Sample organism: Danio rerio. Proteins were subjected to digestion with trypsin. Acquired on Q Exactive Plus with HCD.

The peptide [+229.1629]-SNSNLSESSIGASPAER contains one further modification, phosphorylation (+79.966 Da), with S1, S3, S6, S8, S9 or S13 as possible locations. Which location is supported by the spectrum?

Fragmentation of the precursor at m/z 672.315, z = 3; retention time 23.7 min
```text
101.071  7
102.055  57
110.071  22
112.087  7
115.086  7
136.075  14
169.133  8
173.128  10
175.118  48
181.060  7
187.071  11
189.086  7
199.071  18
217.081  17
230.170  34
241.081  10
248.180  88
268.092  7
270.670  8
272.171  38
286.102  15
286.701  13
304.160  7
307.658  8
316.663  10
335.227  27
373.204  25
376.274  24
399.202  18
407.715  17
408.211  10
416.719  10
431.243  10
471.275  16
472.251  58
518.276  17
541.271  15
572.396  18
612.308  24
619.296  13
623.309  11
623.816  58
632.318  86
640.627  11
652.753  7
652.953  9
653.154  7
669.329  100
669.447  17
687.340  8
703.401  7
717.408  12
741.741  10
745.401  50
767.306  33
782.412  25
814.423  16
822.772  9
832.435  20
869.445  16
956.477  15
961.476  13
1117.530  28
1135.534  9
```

When tested against y7 at 767.306 and b9 at 1135.534, the placement at S13 holds and the placement at S9 does not. When tested against y7 at 767.306 and b9 at 1135.534, the placement at S13 holds and the placement at S8 does not. S13 fits y7 at 767.306, b6 at 832.435 and b7 at 961.476; the alternative, S6, fails to. It is on S13, making the peptide [+229.1629]-SNSNLSESSIGAS[+79.9663]PAER.

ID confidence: 99%
Fragment assignments:
102.055 → immonium E
112.087 → immonium R-17
175.118 → y1
189.086 → internal SE-28
199.071 → internal SE-18
217.081 → internal SE
230.170 → tag ion
304.160 → y2
431.243 → b2
472.251 → y4
518.276 → b3
541.271 → y5-98
612.308 → y6-98
632.318 → b4
669.329 → y7-98
717.408 → a5
745.401 → b5
767.306 → y7
782.412 → y8-98
814.423 → b6-18
832.435 → b6
869.445 → y9-98
956.477 → y10-98
961.476 → b7
1117.530 → b9-18
1135.534 → b9